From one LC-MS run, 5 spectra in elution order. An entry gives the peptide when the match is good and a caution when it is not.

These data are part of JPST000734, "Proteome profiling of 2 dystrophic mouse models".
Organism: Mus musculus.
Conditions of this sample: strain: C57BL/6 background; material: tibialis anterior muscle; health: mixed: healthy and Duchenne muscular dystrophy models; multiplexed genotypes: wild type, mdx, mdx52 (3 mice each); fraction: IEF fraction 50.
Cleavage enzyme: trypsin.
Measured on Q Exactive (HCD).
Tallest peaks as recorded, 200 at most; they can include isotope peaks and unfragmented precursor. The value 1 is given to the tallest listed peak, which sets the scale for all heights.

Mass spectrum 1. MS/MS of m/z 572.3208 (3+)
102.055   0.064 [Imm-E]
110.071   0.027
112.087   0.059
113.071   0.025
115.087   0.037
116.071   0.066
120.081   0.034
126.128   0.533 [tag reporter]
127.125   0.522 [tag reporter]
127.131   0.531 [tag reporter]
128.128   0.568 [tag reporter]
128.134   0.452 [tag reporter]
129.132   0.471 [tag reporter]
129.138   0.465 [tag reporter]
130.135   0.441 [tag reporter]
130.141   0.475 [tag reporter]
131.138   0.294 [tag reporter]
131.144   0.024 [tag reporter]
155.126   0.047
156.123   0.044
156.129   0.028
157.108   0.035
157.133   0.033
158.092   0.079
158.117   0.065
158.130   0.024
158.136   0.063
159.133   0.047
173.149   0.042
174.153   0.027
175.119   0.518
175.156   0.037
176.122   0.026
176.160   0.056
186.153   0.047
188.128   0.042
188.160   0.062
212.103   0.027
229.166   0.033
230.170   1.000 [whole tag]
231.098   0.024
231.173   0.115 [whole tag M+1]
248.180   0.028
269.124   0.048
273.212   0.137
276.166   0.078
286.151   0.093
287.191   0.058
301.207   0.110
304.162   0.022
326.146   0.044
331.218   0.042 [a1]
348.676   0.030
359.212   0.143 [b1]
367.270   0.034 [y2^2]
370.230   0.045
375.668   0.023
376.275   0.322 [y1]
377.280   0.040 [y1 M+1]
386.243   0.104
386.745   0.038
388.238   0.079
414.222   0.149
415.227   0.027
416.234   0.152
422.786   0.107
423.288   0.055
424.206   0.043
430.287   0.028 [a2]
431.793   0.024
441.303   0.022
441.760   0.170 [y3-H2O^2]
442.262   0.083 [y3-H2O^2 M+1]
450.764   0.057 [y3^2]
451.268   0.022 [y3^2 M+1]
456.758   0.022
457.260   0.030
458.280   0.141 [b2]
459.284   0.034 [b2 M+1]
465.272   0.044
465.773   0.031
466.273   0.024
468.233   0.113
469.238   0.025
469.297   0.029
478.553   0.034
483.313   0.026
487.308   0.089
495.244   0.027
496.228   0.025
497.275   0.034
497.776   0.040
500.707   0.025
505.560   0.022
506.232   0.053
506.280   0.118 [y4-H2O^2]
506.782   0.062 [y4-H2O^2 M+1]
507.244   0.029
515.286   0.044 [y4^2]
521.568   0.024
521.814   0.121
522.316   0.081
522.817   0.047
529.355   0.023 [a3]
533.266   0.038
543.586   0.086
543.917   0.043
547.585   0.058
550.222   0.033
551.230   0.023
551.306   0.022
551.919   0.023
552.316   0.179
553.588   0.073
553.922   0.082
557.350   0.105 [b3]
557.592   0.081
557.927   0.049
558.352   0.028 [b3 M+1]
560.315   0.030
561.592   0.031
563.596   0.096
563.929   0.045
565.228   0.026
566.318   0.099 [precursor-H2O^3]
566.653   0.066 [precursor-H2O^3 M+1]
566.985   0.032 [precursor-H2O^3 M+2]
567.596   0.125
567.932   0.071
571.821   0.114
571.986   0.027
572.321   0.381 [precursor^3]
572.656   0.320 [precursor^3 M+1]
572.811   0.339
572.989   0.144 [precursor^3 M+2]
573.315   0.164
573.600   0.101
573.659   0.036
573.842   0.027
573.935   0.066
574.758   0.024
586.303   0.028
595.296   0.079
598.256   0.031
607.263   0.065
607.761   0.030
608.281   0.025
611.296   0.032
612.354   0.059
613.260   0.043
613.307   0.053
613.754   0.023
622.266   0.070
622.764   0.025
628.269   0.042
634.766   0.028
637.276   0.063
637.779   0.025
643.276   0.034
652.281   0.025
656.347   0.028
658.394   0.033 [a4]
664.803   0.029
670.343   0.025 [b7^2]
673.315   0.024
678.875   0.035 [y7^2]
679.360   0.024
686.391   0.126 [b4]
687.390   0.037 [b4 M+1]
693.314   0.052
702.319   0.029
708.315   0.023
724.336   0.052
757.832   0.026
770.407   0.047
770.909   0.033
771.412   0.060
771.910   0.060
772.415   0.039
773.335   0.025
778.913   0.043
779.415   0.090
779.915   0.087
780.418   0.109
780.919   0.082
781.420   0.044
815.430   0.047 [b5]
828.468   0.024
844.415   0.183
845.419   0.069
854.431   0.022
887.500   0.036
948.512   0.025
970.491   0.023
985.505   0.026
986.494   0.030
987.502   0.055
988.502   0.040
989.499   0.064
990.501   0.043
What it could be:
* (+229.16)-EVVEEEK(+229.16)K(+229.16) plus a calcium ion in place of two protons (+37.947 Da), site not determined	0.90
Taxon: Mus musculus; Precursor neutral mass: 1713.941 Da

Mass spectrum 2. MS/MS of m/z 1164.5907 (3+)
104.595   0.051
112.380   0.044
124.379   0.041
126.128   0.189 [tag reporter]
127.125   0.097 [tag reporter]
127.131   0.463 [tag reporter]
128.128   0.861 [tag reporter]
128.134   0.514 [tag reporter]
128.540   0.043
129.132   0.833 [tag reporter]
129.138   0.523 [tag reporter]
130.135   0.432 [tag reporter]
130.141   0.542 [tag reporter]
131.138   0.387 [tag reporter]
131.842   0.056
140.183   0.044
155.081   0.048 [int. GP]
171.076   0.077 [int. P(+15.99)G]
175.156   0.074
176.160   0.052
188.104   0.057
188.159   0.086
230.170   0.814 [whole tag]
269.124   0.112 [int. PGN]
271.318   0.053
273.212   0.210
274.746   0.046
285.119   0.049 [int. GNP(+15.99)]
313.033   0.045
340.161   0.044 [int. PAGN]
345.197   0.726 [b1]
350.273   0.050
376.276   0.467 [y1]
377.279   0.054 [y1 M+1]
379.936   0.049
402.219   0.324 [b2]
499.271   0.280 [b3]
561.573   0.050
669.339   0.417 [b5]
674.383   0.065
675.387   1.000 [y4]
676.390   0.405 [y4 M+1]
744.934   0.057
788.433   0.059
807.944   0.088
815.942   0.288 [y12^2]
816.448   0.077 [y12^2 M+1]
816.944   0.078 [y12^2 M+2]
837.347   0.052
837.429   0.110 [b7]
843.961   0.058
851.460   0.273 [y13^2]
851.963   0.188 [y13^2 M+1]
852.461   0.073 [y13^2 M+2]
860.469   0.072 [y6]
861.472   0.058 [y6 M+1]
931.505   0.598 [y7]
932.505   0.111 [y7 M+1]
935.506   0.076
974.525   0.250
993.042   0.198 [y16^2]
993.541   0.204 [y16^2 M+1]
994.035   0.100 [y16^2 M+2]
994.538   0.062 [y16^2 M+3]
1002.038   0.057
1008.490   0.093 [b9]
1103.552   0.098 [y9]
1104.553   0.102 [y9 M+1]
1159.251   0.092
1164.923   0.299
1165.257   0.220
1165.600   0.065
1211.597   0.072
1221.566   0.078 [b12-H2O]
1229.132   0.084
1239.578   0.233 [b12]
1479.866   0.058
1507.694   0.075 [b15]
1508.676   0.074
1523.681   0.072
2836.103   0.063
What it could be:
* (+229.16)-DGPP(+15.99)GPAGNSGSPGNP(+15.99)GIAGP(+15.99)K(+229.16)GDAGQP(+15.99)GEK(+229.16)	0.70
Precursor neutral mass: 3490.750 Da

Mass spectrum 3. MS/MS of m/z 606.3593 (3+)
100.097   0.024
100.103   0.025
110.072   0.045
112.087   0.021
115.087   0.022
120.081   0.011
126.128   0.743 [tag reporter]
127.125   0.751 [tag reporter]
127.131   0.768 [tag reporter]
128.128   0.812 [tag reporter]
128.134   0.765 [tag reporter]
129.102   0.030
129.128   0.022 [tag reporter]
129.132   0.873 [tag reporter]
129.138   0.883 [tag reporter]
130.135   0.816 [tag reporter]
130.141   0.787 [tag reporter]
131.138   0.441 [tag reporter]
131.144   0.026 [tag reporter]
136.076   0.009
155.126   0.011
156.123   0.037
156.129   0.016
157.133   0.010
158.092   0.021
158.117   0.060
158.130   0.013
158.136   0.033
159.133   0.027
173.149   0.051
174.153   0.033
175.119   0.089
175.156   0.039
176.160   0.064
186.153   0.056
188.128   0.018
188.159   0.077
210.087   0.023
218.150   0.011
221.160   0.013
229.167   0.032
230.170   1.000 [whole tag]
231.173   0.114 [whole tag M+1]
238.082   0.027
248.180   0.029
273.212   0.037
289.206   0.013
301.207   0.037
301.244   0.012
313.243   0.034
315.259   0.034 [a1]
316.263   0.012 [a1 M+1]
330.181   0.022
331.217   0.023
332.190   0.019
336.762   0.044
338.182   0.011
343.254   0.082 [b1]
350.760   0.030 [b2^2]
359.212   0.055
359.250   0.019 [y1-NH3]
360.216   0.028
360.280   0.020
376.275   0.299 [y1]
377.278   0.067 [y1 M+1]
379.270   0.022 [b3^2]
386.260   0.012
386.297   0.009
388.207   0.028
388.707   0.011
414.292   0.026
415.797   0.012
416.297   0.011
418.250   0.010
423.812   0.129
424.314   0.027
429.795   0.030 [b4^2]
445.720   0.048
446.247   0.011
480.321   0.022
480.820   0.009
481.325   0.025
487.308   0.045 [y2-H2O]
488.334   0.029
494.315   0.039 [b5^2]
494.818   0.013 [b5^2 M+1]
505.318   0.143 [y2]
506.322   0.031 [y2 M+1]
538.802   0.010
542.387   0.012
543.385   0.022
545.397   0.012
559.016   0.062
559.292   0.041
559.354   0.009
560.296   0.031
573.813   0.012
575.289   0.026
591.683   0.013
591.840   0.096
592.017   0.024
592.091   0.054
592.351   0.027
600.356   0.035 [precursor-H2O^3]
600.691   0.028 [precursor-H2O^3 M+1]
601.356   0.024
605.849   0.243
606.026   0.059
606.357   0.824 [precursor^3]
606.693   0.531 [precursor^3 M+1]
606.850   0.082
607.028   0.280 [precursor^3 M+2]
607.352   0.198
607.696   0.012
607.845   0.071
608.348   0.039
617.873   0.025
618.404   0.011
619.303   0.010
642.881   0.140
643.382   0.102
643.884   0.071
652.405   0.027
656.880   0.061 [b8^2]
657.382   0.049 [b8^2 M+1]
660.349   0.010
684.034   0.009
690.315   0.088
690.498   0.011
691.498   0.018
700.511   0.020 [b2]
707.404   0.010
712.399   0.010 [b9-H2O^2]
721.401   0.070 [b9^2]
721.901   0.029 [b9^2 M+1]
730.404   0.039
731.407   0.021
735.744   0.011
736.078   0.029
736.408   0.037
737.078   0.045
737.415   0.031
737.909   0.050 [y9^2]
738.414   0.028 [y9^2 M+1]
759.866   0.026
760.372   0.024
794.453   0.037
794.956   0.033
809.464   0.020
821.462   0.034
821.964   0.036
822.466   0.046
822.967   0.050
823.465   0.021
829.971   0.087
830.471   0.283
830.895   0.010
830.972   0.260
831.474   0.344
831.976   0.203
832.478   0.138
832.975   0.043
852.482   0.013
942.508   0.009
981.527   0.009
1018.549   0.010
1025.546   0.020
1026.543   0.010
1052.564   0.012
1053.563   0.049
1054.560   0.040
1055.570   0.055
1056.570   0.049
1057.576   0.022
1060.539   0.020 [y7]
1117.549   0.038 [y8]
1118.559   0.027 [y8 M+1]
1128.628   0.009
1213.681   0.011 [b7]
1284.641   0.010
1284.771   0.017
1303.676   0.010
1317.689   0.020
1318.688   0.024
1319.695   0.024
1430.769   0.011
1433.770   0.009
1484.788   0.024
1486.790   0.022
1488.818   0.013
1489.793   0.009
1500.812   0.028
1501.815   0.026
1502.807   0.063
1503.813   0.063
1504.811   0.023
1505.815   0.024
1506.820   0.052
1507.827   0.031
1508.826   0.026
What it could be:
* (+229.16)-LK(+229.16)GTED(-18.01)EVEK(+229.16)	0.80
* (+229.16)-LK(+229.16)GTEDE(-18.01)VEK(+229.16)	0.05
Taxon: Mus musculus; Precursor neutral mass: 1816.056 Da

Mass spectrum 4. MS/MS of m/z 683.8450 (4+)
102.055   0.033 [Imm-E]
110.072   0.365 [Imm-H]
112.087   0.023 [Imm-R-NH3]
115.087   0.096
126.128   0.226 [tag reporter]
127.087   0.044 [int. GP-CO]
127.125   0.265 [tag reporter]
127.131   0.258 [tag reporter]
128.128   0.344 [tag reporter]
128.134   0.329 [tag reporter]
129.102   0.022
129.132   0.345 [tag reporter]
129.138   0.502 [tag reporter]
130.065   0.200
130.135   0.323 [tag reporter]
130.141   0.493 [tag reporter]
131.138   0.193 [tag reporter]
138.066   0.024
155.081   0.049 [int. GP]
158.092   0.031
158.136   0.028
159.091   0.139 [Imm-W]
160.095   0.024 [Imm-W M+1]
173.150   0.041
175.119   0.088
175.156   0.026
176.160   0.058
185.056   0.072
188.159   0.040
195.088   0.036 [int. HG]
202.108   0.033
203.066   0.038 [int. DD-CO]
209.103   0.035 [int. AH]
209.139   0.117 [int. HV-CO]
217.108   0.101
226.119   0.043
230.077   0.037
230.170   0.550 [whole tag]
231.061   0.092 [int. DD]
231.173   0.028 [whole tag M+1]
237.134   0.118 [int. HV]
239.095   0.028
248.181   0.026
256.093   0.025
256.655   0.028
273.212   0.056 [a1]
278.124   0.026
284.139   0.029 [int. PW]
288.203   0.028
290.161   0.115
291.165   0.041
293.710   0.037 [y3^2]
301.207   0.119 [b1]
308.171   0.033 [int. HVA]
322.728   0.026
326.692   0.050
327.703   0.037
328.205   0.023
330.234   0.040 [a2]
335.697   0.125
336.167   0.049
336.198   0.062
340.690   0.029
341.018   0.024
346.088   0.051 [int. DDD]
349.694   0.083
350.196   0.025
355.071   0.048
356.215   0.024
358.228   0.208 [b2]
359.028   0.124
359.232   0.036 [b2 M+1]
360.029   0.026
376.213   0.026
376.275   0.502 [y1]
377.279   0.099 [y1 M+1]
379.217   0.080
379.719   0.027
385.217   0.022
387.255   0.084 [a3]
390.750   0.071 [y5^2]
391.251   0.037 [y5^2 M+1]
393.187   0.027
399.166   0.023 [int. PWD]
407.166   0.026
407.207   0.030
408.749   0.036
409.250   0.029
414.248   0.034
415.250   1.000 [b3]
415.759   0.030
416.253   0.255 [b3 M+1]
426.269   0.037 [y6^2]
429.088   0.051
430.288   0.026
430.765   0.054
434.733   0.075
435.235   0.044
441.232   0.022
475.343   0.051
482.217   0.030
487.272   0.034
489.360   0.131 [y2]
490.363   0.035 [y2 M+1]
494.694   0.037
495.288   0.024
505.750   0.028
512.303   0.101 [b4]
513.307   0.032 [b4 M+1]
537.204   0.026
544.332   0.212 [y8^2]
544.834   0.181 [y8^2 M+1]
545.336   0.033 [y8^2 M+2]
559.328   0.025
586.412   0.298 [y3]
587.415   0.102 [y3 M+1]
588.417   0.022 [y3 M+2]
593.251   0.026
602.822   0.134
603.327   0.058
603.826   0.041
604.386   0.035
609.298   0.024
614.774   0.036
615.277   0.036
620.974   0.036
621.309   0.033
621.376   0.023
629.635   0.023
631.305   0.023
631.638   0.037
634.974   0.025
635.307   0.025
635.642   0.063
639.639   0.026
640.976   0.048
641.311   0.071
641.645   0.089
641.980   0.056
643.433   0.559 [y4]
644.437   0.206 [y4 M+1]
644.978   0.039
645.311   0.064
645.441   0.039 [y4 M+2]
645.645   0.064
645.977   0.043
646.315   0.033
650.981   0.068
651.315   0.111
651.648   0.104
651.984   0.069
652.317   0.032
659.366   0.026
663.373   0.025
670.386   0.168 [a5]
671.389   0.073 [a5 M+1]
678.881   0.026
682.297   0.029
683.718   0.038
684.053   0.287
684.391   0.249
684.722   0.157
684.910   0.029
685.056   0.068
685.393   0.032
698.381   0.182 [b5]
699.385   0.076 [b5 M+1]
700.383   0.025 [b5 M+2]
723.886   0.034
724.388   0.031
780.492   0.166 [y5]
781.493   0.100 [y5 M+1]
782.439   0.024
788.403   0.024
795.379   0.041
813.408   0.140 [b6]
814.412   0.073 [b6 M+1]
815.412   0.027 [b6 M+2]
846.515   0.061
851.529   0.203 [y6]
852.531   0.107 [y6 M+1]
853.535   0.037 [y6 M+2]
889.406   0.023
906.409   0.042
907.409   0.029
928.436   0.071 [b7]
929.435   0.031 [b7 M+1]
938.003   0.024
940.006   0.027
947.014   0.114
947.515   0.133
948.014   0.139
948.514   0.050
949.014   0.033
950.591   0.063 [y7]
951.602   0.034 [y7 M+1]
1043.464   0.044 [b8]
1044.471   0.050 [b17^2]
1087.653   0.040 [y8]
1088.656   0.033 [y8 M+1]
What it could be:
* (+229.16)-AGGPWDDDN(+0.98)AEERHVAHGPLK(+229.16) via the M+2 peak	0.85
* (+229.16)-AGGPWDDDNAEERHVAHGPLK(+229.16) via the M+3 peak	0.05
Modified residues: a TMT 6/10/11-plex tag on the N-terminus, deamidation on N9 and a TMT 6/10/11-plex tag on K21; Backbone bonds with an ion: 16 of 20; Taxon: Mus musculus; Precursor neutral mass: 2731.351 Da (M+2 peak)

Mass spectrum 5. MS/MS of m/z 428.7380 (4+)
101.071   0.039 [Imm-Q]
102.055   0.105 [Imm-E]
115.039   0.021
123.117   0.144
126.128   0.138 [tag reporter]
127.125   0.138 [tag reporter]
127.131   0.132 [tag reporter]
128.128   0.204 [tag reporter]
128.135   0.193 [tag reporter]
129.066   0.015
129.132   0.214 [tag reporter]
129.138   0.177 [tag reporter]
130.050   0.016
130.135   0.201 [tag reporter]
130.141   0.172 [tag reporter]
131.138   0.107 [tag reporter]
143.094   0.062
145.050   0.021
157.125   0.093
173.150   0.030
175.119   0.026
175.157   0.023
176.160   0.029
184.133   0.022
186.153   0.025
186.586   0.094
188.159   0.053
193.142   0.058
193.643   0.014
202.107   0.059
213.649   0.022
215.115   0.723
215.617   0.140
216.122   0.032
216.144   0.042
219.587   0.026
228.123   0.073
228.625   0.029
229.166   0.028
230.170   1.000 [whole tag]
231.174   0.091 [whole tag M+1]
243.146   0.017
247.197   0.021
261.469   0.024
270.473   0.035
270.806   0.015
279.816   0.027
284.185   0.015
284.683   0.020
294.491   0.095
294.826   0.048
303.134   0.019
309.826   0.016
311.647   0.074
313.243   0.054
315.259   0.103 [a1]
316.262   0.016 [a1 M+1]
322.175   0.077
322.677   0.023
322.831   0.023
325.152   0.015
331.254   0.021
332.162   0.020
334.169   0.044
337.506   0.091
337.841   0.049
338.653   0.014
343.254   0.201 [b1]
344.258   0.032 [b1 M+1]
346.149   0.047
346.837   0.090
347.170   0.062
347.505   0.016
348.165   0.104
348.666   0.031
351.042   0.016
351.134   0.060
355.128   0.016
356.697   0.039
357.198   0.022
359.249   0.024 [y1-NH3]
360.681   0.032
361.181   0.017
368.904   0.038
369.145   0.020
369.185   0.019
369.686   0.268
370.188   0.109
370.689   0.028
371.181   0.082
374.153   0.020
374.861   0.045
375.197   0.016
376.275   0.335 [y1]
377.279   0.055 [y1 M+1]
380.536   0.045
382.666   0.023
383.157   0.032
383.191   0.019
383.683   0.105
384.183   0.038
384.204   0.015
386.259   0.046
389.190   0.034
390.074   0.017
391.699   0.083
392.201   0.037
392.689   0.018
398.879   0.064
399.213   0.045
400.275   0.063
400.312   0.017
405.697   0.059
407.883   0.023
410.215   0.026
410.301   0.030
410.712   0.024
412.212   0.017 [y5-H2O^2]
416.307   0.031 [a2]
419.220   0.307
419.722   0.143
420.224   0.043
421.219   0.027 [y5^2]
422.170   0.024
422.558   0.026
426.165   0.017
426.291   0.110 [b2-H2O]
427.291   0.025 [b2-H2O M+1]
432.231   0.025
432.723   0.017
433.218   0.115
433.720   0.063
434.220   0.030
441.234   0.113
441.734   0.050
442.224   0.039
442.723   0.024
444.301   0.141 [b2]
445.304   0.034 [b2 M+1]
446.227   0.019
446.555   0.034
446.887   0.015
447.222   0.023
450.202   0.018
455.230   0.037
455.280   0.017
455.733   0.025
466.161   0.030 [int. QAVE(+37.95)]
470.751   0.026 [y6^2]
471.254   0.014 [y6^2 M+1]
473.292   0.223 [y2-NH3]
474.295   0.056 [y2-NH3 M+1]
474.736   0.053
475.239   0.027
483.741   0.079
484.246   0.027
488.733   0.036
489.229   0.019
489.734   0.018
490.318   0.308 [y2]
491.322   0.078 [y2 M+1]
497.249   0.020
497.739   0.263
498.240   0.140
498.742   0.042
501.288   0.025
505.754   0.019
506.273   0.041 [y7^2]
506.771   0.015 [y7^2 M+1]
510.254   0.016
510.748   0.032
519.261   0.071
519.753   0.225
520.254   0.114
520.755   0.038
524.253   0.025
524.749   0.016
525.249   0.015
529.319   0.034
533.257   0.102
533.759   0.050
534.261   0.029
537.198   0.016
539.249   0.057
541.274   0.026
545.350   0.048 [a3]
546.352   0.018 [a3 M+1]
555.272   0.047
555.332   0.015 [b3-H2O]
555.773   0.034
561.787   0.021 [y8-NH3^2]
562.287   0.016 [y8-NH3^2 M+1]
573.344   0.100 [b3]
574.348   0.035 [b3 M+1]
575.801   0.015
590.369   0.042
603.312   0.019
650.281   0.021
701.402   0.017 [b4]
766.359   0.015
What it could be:
* (+229.16)-LTEQAVEAINK(+229.16), carrying a calcium ion in place of two protons (+37.947 Da) at an undetermined site	0.90
Taxon: Mus musculus; Precursor neutral mass: 1710.923 Da